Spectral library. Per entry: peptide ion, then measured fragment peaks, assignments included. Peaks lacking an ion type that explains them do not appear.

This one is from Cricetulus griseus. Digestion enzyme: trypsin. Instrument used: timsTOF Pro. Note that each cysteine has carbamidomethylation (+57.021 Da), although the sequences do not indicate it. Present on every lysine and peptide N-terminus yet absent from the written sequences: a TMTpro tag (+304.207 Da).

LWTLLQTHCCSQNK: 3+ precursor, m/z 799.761
110.072	24 imm H
159.093	12 imm W
451.319	5 y1
565.360	4 y2
604.373	4 b2
705.421	10 b3
780.451	8 y4
794.084	8 p-NH3^3+
818.505	16 b4
931.588	11 b5
940.481	7 y5
1100.515	8 y6
1237.573	8 y7
1279.736	4 b8-H2O
1338.602	7 y8
1457.790	7 b9
1946.947	8 b13
2397.254	100 p
P(correct): 99%